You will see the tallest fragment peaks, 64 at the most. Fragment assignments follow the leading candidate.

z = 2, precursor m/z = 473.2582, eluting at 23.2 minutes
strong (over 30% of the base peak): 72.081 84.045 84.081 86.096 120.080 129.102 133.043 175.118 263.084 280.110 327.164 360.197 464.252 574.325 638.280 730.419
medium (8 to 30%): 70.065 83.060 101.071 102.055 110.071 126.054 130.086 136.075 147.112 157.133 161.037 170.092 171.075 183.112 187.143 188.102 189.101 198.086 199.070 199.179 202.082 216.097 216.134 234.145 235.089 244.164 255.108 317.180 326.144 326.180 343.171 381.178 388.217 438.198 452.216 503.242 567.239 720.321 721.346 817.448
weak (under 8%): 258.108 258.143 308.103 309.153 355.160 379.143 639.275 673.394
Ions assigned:
175.12: y1
360.20: y3
574.33: y5
673.39: y6
730.42: y7
817.45: y8
216.10: b2
343.17: y3-NH3
198.09: b2-H2O
199.07: b2-NH3
255.11: b3-H2O
355.16: b4-NH3
101.07: a1
188.10: a2
464.25: prec-H2O++
258.14: int GVT
72.08: immonium V
84.05: immonium Q-NH3
86.10: immonium L/I
Best match: QSGVTIGQR [confident]
Intensity explained: 42% | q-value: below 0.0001 | Source protein: Metalloendopeptidase (MEDL_22844, A0A8S3RQS8) | Taxon: Mytilus edulis | Observed mass: 944.502 Da | Order not shown by the fragments: T5-I6, G7-Q8
Probably mixed in: C(cam)FADAM(ox)SK [z=2] - y1 147.11, y2 234.15, b2 308.10, b3 379.14, y3 381.18, y4 452.22, y5 567.24, y6 638.28

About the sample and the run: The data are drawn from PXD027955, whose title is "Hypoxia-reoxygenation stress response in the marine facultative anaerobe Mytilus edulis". Species: Mytilus edulis. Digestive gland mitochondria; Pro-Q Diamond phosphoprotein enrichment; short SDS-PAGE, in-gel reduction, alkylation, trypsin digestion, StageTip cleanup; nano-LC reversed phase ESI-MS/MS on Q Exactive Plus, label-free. Cleavage enzyme: trypsin.